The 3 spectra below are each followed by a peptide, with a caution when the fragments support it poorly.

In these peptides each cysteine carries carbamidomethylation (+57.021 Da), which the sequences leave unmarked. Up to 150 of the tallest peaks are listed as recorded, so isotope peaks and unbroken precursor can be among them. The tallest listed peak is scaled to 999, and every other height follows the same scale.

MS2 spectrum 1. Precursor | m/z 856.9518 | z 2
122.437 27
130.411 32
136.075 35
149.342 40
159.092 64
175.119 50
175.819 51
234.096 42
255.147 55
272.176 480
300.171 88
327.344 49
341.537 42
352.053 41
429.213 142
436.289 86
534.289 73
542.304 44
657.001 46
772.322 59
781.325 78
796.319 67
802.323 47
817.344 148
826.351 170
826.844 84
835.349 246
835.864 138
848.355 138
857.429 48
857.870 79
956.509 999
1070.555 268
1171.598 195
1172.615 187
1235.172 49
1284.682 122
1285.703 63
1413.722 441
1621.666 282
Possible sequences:
1. WIELTNPATNEVIGR 90%
Molecular formula: C76H121N21O24
Bonds covered: 6 of 14
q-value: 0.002
Termini: one end was not made by the enzyme
Residues whose order the peaks leave open: W1-I2, P7-G14
Interpreted peaks:
mz,ion
159.092,imm. W
175.119,y1
272.176,a2
300.171,b2
429.213,b3
542.304,b4
956.509,y9
1070.555,y10
1171.598,y11
1284.682,y12
1413.722,y13

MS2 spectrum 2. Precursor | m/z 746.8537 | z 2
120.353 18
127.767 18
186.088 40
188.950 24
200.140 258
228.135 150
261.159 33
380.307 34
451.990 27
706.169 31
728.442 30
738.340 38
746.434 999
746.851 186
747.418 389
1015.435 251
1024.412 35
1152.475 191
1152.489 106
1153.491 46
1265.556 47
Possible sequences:
1. NIIHGSDSVESANK + a sodium ion in place of a proton (+21.982 Da) (site open) 40%
Interpreted peaks:
mz,ion
186.088,AN internal
200.140,a2
228.135,b2
261.159,y2
738.340,precursor-NH3^2
746.851,precursor^2
1015.435,y10
1152.489,y11
1153.491,y11+i
1265.556,y12

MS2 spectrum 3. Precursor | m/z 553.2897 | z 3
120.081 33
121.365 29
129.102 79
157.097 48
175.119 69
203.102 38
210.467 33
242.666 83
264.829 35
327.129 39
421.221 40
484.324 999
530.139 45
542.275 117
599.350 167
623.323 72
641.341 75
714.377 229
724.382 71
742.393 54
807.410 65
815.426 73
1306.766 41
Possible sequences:
1. [Carbamyl]-IFHTVTTTDDPVIR 85%
Molecular formula: C73H116N20O24
Bonds covered: 9 of 13
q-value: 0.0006
Residues whose order the peaks leave open: F2-T4, P11-I13
Interpreted peaks:
mz,ion
120.081,imm. F
129.102,a1
157.097,b1
175.119,y1
203.102,TT internal
242.666,y4^2
484.324,y4
542.275,b4
599.350,y5
623.323,b5-H2O
641.341,b5
714.377,y6
724.382,b6-H2O
742.393,b6
815.426,y7

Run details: The study's record names Spodoptera frugiperda and Trichoplusia ni. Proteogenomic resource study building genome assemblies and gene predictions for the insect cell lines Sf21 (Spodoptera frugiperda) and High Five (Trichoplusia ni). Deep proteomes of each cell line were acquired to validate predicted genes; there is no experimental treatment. The digesting enzyme was trypsin. Peaks come from MaxQuant's processed lists, in which most multiply charged fragments are given as 1+.